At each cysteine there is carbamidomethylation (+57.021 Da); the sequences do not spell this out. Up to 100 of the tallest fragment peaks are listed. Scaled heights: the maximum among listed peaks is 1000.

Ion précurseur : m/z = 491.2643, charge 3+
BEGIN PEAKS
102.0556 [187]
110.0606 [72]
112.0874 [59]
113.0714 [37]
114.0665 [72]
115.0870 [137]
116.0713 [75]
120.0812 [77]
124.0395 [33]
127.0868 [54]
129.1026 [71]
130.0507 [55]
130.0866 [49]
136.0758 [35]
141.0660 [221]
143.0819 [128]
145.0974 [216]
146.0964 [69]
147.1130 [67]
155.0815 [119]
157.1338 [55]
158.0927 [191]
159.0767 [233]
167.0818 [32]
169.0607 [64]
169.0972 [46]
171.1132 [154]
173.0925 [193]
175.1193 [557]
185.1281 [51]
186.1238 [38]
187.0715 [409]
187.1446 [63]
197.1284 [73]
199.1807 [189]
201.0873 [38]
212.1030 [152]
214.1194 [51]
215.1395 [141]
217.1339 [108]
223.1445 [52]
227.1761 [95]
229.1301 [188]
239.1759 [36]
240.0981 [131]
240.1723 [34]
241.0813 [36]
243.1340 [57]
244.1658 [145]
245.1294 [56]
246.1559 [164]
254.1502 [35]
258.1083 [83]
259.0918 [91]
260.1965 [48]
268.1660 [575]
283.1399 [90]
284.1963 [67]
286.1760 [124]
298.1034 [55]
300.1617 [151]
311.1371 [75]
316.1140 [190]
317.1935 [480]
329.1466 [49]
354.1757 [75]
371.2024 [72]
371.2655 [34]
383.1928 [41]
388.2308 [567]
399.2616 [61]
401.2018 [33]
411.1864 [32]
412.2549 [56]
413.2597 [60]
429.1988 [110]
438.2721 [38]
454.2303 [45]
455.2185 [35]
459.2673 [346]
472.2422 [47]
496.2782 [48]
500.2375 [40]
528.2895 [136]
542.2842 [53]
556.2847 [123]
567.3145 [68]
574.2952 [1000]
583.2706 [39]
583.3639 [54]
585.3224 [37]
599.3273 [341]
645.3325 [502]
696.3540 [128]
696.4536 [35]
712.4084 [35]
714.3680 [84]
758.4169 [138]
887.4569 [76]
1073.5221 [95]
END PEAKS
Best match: ATLLGEELAS(+27.99)AAAAR, probability 90%
Mods: formylation on S10
Chemical formula: C62H106N18O23
Precursor error: +2.2 ppm
Matched intensity: 74%
Bonds covered: 12 of 14
Protein match: Calcium-binding and coiled-coil domain-containing protein 1 (CALCOCO1, Q9P1Z2)
Residues: 359-373
Precursor neutral mass: 1470.771 Da
Interpreted peaks: 102.0556 (imm E); 112.0874 (imm R-NH3); 115.0870 (int AA-CO); 143.0819 (int AA); 145.0974 (a2); 155.0815 (b2-H2O); 157.1338 (int LA-CO); 158.0927 (y1-NH3); 159.0767 (int GE-CO); 169.0607 (int GE-H2O); 171.1132 (int LG); 173.0925 (b2); 175.1193 (y1); 185.1281 (int LA); 187.0715 (int GE); 187.1446 (int TL-CO); 197.1284 (int TL-H2O); 199.1807 (int LL-CO); 214.1194 (int AAA); 215.1395 (int TL); 227.1761 (int LL); 229.1301 (y2-NH3); 240.0981 (int AS(+27.99)A-H2O); 241.0813 (int EE-H2O); 243.1340 (int EL); 246.1559 (y2); 258.1083 (int AS(+27.99)A); 259.0918 (int EE); 268.1660 (b3-H2O); 284.1963 (int LLG); 286.1760 (b3); 298.1034 (int GEE-H2O); 316.1140 (int GEE); 317.1935 (y3); 329.1466 (int AS(+27.99)AA); 371.2024 (y4-NH3); 371.2655 (a4); 388.2308 (y4); 399.2616 (b4); 429.1988 (int LGEE); 438.2721 (b5-H2O); 459.2673 (y5); 500.2375 (y10-NH3++); 556.2847 (y6-H2O); 567.3145 (b6-H2O); 574.2952 (y6); 585.3224 (b6); 645.3325 (y7); 696.3540 (b7-H2O); 714.3680 (b7); 758.4169 (y8); 887.4569 (y9); 1073.5221 (y11)

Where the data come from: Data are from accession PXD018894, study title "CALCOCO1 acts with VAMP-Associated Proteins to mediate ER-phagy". Species of origin: Homo sapiens. Sample details: strain: Flp-In T-REx HEK293; material: cell lysate; genotype: stable expression of EGFP-CALCOCO1; treatment: bait: EGFP-CALCOCO1; extract: GFP immunoprecipitate. Protease used: trypsin. MS/MS on Q Exactive, fragmentation by HCD.